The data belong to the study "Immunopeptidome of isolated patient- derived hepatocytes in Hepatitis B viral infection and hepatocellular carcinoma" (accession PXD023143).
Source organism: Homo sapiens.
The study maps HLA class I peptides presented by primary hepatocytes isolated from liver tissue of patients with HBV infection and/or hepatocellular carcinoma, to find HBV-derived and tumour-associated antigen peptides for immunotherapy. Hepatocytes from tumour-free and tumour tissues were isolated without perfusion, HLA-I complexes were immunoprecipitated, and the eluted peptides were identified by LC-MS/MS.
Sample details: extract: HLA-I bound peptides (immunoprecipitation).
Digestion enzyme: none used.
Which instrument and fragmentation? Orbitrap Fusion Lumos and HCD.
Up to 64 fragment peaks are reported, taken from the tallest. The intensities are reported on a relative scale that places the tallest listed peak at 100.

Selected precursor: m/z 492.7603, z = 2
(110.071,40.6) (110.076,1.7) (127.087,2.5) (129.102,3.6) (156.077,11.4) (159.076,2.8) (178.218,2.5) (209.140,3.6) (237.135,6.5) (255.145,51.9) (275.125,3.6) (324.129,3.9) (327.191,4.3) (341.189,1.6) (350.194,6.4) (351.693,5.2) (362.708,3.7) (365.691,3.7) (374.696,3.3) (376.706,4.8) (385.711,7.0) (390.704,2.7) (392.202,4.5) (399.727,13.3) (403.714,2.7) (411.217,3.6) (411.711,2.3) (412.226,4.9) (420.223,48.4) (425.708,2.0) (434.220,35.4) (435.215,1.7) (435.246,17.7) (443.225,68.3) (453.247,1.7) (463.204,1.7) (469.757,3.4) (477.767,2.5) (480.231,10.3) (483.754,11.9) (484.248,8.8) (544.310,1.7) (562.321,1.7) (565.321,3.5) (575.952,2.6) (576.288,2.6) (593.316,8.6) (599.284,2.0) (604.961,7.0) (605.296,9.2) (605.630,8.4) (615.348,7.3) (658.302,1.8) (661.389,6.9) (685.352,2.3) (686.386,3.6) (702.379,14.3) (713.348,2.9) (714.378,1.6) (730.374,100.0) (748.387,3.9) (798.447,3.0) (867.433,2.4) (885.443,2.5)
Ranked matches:
#1 DAHRLHHV (very strong, 99%)
Modifications: none | Precursor error: +1.1 ppm | Matched intensity: 59% | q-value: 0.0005
Marked peaks:
  730.374 b6
  255.145 y2
  110.071 immonium H
  434.220 b7(2+)
  435.246 y7(2+)
  702.379 a6
  399.727 y6(2+)
  483.754 prec-H2O(2+)
  480.231 b4
  484.248 prec-NH3(2+)
  593.316 b5
  661.389 y5
  237.135 y2-H2O
  392.202 y3
  324.129 b3
  365.691 b6(2+)
  275.125 internal-HH
  565.321 a5
  798.447 y6
  713.348 b6-NH3
  159.076 a2
  576.288 b5-NH3
  867.433 b7
  425.708 b7-NH3(2+)
  463.204 b4-NH3
  544.310 internal-HRLH